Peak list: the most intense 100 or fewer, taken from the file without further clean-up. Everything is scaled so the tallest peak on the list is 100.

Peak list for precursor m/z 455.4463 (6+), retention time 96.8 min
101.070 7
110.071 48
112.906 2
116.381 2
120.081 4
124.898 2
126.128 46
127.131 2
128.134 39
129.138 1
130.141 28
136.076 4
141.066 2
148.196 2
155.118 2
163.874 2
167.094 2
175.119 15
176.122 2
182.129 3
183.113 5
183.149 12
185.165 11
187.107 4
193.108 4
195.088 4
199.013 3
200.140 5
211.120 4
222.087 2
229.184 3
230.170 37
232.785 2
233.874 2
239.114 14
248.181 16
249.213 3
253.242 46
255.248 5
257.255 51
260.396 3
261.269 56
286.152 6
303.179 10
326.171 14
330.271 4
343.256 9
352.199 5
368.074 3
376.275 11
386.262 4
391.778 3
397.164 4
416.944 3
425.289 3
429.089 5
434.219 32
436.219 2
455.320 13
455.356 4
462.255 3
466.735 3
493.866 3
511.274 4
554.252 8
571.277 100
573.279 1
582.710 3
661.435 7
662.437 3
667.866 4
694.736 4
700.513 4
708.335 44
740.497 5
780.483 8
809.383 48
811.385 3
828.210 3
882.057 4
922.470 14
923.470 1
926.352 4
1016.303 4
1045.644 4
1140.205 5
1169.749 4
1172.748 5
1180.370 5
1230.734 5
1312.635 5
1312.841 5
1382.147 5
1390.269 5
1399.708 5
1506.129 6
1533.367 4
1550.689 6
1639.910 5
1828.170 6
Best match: [TMT6plex]-IK[TMT6plex]PK[TMT6plex]PIDVQVITHHMQR 99%
Chemical formula: C115[13C]12H214N31[15N]3O29S | Calculated mass: 2726.6350 Da | Matched intensity: 54% | Cleavages seen: 11 of 16 | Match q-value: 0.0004 | Order not fixed by the main ion series: P3-D7, V8-Q9
Fragment assignments: 571.28 y4, 110.07 Imm-H, 809.38 y6, 126.13 tag reporter, 708.34 y5, 128.13 tag reporter, 230.17 cleaved tag, 434.22 y3, 130.14 tag reporter, 175.12 y1, 922.47 y7, 326.17 int. PID, 303.18 y2, 343.26 b1, 554.25 y4-NH3, 780.48 int. PK[TMT6plex]PID, 101.07 Imm-Q, 286.15 y2-NH3, 352.20 int. ITH, 740.50 b7 2+, 397.16 int. HMQ, 511.27 y8 2+, 700.51 b2, 176.12 y1 iso1, 127.13 tag reporter, 129.14 tag reporter, 923.47 y7 iso1

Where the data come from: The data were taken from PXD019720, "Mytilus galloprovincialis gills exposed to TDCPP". Species: Mytilus galloprovincialis. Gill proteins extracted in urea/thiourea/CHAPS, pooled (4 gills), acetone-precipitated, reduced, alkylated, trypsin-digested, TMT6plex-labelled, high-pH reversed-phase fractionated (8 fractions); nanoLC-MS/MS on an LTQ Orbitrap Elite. enzyme=trypsin. Instrument = LTQ Orbitrap Elite.